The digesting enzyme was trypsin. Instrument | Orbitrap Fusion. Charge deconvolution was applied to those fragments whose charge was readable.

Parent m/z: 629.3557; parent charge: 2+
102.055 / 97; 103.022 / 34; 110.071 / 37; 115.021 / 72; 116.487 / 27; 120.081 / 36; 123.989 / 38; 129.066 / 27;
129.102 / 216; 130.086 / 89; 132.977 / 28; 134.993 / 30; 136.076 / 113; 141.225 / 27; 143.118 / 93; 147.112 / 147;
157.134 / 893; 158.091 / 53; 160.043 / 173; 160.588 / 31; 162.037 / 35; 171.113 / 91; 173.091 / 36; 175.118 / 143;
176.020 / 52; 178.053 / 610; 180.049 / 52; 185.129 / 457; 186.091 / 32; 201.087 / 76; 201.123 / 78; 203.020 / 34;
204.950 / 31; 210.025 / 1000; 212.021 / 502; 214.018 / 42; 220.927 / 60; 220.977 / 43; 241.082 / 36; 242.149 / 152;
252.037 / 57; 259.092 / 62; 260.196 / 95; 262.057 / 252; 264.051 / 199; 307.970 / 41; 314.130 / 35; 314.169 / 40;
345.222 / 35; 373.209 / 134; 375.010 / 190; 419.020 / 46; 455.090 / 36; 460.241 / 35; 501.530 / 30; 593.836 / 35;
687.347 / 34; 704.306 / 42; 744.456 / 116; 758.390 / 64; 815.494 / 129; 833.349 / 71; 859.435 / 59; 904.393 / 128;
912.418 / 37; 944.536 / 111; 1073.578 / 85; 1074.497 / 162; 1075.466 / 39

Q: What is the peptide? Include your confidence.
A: ALEEAGAKVELK 99%

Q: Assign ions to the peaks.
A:
* 147.112 = y1
* 260.196 = y2
* 744.456 = y7
* 815.494 = y8
* 944.536 = y9
* 1073.578 = y10
* 593.836 = y11 2+
* 185.129 = b2
* 314.169 = b3
* 129.102 = y1-H2O
* 130.086 = y1-NH3
* 157.134 = a2
* 102.055 = immonium E

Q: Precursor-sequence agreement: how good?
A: We calculate m/z 629.3561, so the error is -0.6 ppm.

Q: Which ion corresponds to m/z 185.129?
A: It is b2 at m/z 185.129: the first 2 residues (AL), charge 1+.

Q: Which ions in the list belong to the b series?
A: b2 and b3.